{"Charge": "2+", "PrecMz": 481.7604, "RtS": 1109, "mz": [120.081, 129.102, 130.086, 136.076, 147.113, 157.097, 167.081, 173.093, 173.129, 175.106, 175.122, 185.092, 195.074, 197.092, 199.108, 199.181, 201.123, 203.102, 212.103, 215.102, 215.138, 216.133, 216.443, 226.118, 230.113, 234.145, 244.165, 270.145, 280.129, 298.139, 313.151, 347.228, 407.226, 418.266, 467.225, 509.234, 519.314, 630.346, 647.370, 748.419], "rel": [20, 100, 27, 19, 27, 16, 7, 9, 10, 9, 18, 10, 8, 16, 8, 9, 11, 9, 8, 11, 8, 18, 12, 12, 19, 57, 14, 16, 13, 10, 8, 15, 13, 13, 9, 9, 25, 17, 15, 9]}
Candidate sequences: {"(ac)-ATTQTAISK": "high, 99%"}
Modifications: acetylation on the N-terminus | Elemental formula: C40H71N11O16 | Theoretical neutral mass: 961.5080 Da | Explained intensity: 65% | From protein: 40S ribosomal protein S3 (AA0117_g7188, A0A177DVM2) | Residues the ladder does not order: A1-T2
Identified fragments: [(129.102, "y1-H2O"), (130.086, "y1-NH3"), (147.113, "y1"), (173.093, "int TA"), (175.106, "int TT-CO"), (185.092, "int TT-H2O"), (197.092, "b2-H2O"), (201.123, "y4-NH3²⁺"), (203.102, "int TT"), (212.103, "int TQ-H2O"), (215.102, "b2"), (216.133, "y2-H2O"), (230.113, "int TQ"), (234.145, "y2"), (298.139, "b3-H2O"), (347.228, "y3"), (418.266, "y4"), (519.314, "y5"), (630.346, "y6-NH3"), (647.370, "y6"), (748.419, "y7")]

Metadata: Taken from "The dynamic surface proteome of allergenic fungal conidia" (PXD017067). The digest was prepared with trypsin. Spectra were acquired on Q Exactive.